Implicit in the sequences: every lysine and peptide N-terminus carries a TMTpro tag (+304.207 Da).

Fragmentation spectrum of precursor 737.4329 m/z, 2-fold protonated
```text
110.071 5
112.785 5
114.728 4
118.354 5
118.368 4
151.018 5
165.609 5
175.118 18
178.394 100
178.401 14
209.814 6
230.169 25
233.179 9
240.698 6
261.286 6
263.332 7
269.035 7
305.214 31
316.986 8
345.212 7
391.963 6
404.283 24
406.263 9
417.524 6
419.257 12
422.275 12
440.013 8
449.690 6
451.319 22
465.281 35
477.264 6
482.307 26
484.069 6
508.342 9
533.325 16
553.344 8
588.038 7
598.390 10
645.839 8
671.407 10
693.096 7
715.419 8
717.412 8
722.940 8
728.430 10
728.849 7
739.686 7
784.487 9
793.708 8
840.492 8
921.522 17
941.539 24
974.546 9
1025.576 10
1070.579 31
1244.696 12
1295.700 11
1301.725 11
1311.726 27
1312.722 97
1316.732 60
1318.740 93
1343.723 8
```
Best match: VETTVSAPPIR
Est. probability: 99%
PTMs: only the fixed ones; Molecular formula: C59[13C]7H113N15[15N]2O20; Calculated mass: 1472.8523 Da; Error: -0.7 ppm; Matched intensity: 26%; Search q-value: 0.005; From protein: COPII coat assembly protein SEC16 (SEC16, P48415); Protein positions: 744-754; Organism: Saccharomyces cerevisiae; Measured neutral mass: 1472.851 Da
Fragment ions:
175.118: y1
305.214: tag ion
404.283: b1
465.281: y4-NH3
482.307: y4
533.325: b2
553.344: y5
717.412: b4-H2O
728.430: prec-H2O^2
840.492: y8
921.522: b6
941.539: y9
974.546: b7-H2O
1070.579: y10

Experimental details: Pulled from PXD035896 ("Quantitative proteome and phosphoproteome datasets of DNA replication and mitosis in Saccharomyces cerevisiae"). Derived from Saccharomyces cerevisiae. Experimental condition: strain: W303; material: cells; genotype: wild type; medium: YEPD (yeast extract, peptone, glucose); method: TMT isobaric labelling. Proteolysis: trypsin. Peptides were fragmented with HCD.